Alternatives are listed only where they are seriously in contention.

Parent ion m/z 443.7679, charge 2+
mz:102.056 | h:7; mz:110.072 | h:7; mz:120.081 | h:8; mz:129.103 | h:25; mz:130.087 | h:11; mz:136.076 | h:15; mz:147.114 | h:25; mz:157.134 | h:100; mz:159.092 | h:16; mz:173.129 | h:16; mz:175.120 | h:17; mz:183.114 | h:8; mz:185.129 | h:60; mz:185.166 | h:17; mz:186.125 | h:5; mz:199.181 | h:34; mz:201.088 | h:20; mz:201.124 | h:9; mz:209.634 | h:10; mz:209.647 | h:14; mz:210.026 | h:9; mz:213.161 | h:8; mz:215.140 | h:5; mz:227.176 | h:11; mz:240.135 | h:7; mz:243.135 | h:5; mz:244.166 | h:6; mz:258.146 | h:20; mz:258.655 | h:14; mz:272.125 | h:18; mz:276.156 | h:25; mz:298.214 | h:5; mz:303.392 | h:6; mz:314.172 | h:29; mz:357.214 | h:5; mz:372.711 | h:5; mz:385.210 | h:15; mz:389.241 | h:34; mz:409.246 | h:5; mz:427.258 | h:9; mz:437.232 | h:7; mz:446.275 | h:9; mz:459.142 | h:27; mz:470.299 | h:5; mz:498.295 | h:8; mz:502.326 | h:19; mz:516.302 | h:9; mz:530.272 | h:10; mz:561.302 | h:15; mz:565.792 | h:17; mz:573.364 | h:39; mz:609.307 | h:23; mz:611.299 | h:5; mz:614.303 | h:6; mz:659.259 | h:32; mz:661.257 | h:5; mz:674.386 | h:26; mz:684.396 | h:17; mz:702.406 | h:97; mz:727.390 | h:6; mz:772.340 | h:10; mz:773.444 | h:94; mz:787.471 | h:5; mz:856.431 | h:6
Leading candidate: LAEALLEK
How sure: near certain
Precursor error: +4.6 ppm; Explained intensity: 64%; Observed mass: 885.521 Da; Residues the ladder does not order: none
Peak annotations:
- Imm-E, 102.056
- y1-H2O, 129.103
- y1-NH3, 130.087
- y1, 147.114
- a2, 157.134
- b2, 185.129
- internal LL-CO, 199.181
- internal AE, 201.088
- internal LE-CO, 215.140
- internal LL, 227.176
- internal LE, 243.135
- y2-H2O, 258.146
- internal AEA, 272.125
- y2, 276.156
- internal ALL, 298.214
- b3, 314.172
- a4, 357.214
- b4, 385.210
- y3, 389.241
- internal EALL, 427.258
- a5, 470.299
- b5, 498.295
- y4, 502.326
- y5, 573.364
- y6-H2O, 684.396
- y6, 702.406
- y7, 773.444

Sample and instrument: The sample was taken from Drosophila melanogaster. Digested with trypsin. Fragmentation used: HCD.